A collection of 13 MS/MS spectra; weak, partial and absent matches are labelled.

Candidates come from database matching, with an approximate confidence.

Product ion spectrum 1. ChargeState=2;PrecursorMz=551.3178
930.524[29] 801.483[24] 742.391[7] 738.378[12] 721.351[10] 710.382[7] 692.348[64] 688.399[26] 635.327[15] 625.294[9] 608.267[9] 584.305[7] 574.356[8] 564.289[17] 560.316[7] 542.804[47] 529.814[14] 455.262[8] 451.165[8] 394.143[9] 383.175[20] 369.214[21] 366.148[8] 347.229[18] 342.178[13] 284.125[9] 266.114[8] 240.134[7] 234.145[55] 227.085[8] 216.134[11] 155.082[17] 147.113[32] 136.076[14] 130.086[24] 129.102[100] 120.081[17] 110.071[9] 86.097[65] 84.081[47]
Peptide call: no peptide assigned

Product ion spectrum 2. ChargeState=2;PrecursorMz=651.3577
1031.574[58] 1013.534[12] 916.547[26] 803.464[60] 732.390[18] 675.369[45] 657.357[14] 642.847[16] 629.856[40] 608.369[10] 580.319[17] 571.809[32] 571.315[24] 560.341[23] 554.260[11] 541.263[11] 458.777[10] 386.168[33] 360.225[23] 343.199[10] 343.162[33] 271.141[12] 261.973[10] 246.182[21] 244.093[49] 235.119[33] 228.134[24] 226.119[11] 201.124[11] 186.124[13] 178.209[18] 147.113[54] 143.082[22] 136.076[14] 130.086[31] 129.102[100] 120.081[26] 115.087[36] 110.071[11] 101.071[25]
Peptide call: [Acetyl]-VQDIKDSINVK as its M+1 isotope
Confidence: highly likely
Other candidates: [Acetyl]-VQ[Deamidated]DIKDSINVK (less likely)
Either deamidation, or the instrument picked a heavier isotope.
Assignments (top candidate): 147.113 -> y1 +K, 246.182 -> y2 +V, 360.225 -> y3 +N, 560.341 -> y5 +SI, 675.369 -> y6 +D, 803.464 -> y7 +K, 916.547 -> y8 +I, 458.777 -> y8(2+), 1031.574 -> y9 +D, 580.319 -> y10(2+) +Q, 129.102 -> y1-H2O, 130.086 -> y1-NH3, 343.199 -> y3-NH3, 657.357 -> y6-H2O, 571.315 -> y10-H2O(2+), 571.809 -> y10-NH3(2+), 201.124 -> int SI, 228.134 -> int IN, 244.093 -> int QD, 101.071 -> imm(Q)

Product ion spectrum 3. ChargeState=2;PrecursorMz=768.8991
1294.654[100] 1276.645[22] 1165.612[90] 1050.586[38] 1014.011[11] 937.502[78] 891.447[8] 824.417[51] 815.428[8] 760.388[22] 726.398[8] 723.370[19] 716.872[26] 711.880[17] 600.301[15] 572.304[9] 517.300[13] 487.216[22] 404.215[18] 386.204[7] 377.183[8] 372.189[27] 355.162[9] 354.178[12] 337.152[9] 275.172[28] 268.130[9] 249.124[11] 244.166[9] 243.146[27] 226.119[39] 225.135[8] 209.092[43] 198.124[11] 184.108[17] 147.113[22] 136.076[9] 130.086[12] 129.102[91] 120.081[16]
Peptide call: unidentified

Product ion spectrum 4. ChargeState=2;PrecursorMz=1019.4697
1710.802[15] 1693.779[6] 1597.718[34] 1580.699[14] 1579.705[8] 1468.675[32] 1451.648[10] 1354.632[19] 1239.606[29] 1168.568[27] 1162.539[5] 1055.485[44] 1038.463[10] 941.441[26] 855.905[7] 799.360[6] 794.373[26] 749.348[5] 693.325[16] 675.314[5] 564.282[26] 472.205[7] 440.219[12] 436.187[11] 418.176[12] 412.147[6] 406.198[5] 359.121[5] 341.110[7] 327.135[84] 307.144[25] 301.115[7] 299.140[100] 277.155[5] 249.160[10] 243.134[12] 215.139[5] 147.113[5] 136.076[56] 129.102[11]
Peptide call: YYIENDALNFTEKEC[Carbamidomethyl]K as its M+1 isotope
Confidence: almost certain
Assignments: 147.113 -> y1 +K, 307.144 -> y2 +C[Carbamidomethyl], 436.187 -> y3 +E, 564.282 -> y4 +K, 693.325 -> y5 +E, 794.373 -> y6 +T, 941.441 -> y7 +F, 1055.485 -> y8 +N, 1168.568 -> y9 +L, 1239.606 -> y10 +A, 1354.632 -> y11 +D, 1468.675 -> y12 +N, 1597.718 -> y13 +E, 799.360 -> y13(2+), 1710.802 -> y14 +I, 855.905 -> y14(2+), 327.135 -> b2 +YY, 440.219 -> b3 +I, 129.102 -> y1-H2O, 418.176 -> y3-H2O, 675.314 -> y5-H2O, 1038.463 -> y8-NH3, 1451.648 -> y12-NH3, 1579.705 -> y13-H2O, 1580.699 -> y13-NH3, 1693.779 -> y14-NH3, 299.140 -> a2, 215.139 -> int IE-CO, 243.134 -> int IE, 249.160 -> int YI-CO, 277.155 -> int YI, 301.115 -> int NDA, 341.110 -> int END-H2O, 359.121 -> int END, 406.198 -> int YIE, 472.205 -> int IEND, 136.076 -> imm(Y)

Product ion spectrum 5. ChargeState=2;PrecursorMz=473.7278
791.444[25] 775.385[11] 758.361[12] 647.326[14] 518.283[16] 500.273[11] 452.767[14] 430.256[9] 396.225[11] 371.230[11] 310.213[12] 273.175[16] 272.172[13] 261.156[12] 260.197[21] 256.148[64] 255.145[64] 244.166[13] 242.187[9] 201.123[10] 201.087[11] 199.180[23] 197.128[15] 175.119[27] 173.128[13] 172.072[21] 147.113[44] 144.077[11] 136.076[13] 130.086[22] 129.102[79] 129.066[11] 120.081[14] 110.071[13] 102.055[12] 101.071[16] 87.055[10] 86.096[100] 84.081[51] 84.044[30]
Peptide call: [Acetyl]-QQEEELK as its M+1 isotope
Confidence: highly likely
Other candidates: [Acetyl]-Q[Deamidated]QEEELK (less likely)
Either deamidation, or the instrument picked a heavier isotope.
Assignments (top candidate): 147.113 -> y1 +K, 260.197 -> y2 +L, 518.283 -> y4 +EE, 647.326 -> y5 +E, 775.385 -> y6 +Q, 129.102 -> y1-H2O, 130.086 -> y1-NH3, 242.187 -> y2-H2O, 371.230 -> y3-H2O, 500.273 -> y4-H2O, 758.361 -> y6-NH3, 84.044 -> imm(E-H2O), 84.081 -> imm(K-NH3), 86.096 -> imm(L/I), 101.071 -> imm(Q), 102.055 -> imm(E)

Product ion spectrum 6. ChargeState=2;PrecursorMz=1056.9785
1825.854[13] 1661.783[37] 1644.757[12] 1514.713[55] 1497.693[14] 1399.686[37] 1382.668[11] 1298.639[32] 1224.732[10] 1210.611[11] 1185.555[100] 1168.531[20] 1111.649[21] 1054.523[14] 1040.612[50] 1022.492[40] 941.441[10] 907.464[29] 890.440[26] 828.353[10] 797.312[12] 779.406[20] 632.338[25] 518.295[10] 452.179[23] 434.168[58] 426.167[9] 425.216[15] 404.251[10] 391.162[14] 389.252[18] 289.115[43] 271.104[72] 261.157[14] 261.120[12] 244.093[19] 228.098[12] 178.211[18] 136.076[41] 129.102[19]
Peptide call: [Acetyl]-SGTYFDTIYN[Deamidated]QFNEKNK as its M+1 isotope
Confidence: almost certain
Assignments: 261.157 -> y2 +NK, 389.252 -> y3 +K, 518.295 -> y4 +E, 632.338 -> y5 +N, 779.406 -> y6 +F, 907.464 -> y7 +Q, 1022.492 -> y8 +N[Deamidated], 1185.555 -> y9 +Y, 1298.639 -> y10 +I, 1399.686 -> y11 +T, 1514.713 -> y12 +D, 1661.783 -> y13 +F, 129.102 -> y1-H2O, 890.440 -> y7-NH3, 1168.531 -> y9-NH3, 1382.668 -> y11-NH3, 1497.693 -> y12-NH3, 1644.757 -> y13-NH3, 244.093 -> int N[Deamidated]Q, 391.162 -> int N[Deamidated]QF, 426.167 -> int YFD, 136.076 -> imm(Y)

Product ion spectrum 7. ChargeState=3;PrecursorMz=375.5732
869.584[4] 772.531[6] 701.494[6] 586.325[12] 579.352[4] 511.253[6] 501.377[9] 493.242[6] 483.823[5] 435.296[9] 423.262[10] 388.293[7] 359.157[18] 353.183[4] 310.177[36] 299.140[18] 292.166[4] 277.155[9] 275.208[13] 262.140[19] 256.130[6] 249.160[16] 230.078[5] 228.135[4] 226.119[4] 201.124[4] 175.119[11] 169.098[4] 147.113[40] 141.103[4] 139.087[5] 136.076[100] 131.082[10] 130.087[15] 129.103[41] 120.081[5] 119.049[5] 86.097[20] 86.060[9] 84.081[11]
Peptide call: [Acetyl]-NVPIIVAINK as its M+2 isotope
Confidence: more likely than not
Other candidates: [Acetyl]-NVPIIVAIN[Deamidated]K as its M+1 isotope (less likely)
Either deamidation, or the instrument picked a heavier isotope.
Assignments (top candidate): 147.113 -> y1 +K, 131.082 -> y2(2+) +N, 483.823 -> y9(2+), 256.130 -> b2 +[Acetyl]-NV, 353.183 -> b3 +P, 579.352 -> b5 +II, 129.103 -> y1-H2O, 130.087 -> y1-NH3, 228.135 -> a2, 84.081 -> imm(K-NH3), 86.097 -> imm(L/I)

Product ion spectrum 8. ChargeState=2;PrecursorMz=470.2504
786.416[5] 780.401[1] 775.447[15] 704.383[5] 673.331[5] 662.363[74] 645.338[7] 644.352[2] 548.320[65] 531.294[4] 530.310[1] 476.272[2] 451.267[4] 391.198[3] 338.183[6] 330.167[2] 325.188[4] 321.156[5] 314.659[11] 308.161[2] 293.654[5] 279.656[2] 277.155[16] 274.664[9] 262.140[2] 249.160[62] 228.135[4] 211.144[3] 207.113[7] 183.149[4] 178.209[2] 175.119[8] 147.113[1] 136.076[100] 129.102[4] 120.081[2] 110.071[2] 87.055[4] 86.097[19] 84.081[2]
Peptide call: YLNPIYR as its M+1 isotope
Confidence: highly likely
Assignments: 175.119 -> y1 +R, 338.183 -> y2 +Y, 451.267 -> y3 +I, 548.320 -> y4 +P, 274.664 -> y4(2+), 662.363 -> y5 +N, 775.447 -> y6 +L, 277.155 -> b2 +YL, 391.198 -> b3 +N, 321.156 -> y2-NH3, 530.310 -> y4-H2O, 531.294 -> y4-NH3, 645.338 -> y5-NH3, 249.160 -> a2, 183.149 -> int PI-CO, 211.144 -> int PI, 228.135 -> int LN, 325.188 -> int LNP, 86.097 -> imm(L/I), 87.055 -> imm(N), 136.076 -> imm(Y)

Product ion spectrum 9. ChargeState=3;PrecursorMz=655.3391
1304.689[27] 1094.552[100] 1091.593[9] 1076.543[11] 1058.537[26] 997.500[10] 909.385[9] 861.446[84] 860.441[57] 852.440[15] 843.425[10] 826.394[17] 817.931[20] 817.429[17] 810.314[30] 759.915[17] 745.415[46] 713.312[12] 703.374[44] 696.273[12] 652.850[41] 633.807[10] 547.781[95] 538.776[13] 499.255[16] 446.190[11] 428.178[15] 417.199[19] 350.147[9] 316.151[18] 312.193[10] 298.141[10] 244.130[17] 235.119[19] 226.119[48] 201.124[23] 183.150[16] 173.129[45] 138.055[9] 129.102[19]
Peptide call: [Acetyl]-SISDITPIPHN[Deamidated]GC[Carbamidomethyl]RPKK as its M+1 isotope
Confidence: almost certain
Assignments: 745.415 -> y6, 860.441 -> y7 +N[Deamidated], 997.500 -> y8 +H, 499.255 -> y8(2+), 1094.552 -> y9 +P, 547.781 -> y9(2+), 1304.689 -> y11 +PI, 652.850 -> y11(2+), 703.374 -> y12(2+) +T, 759.915 -> y13(2+) +I, 817.429 -> y14(2+) +D, 129.102 -> y1-H2O, 173.129 -> int IS-CO, 201.124 -> int IS, 235.119 -> int PH, 298.141 -> int ISD-H2O, 312.193 -> int ITP, 316.151 -> int ISD, 350.147 -> int PHN[Deamidated], 417.199 -> int SDIT, 817.931 -> y14(2+) isotope, 861.446 -> y7 isotope

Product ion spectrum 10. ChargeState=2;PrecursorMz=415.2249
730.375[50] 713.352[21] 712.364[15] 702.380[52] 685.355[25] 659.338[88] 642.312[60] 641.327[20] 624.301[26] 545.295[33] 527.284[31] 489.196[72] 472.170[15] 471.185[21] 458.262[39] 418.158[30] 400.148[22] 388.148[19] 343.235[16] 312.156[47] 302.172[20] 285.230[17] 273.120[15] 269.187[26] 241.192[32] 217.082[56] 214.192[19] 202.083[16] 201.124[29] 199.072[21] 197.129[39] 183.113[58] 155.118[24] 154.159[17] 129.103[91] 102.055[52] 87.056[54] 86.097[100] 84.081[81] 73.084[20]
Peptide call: [Acetyl]-KNELANV
Confidence: almost certain
Assignments: 545.295 -> y5, 659.338 -> y6 +N, 527.284 -> b4, 712.364 -> b6 +AN, 641.327 -> y6-H2O, 642.312 -> y6-NH3, 84.081 -> imm(K-NH3), 86.097 -> imm(L/I), 87.056 -> imm(N), 102.055 -> imm(E)

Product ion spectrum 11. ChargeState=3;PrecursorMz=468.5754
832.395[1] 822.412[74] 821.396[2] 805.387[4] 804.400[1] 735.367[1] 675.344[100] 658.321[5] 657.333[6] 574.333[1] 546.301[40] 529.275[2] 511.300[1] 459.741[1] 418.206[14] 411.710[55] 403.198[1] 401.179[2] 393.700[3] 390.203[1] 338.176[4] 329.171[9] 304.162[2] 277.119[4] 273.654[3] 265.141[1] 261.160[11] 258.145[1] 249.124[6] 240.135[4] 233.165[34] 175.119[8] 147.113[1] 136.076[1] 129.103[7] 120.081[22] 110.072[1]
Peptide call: unassigned

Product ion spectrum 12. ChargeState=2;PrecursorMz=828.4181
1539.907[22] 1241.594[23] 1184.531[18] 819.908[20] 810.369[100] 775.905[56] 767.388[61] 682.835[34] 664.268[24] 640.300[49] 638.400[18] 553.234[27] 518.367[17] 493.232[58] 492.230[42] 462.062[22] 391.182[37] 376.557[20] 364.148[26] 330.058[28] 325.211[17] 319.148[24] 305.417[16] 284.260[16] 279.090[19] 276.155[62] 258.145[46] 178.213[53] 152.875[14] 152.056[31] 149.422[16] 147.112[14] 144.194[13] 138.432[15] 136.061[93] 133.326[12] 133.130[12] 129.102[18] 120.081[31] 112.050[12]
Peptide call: unidentified

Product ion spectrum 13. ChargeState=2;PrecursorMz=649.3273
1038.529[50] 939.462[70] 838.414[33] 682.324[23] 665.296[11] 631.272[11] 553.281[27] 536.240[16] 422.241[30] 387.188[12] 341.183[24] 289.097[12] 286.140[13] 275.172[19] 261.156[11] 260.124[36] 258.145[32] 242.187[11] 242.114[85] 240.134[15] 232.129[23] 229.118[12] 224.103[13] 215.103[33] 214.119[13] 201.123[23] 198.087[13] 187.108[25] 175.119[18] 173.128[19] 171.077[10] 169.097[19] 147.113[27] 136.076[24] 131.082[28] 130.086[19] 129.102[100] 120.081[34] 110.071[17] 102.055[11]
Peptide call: unassigned

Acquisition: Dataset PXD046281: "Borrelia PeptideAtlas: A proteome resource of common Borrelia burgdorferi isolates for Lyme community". The sample originates from Borreliella burgdorferi. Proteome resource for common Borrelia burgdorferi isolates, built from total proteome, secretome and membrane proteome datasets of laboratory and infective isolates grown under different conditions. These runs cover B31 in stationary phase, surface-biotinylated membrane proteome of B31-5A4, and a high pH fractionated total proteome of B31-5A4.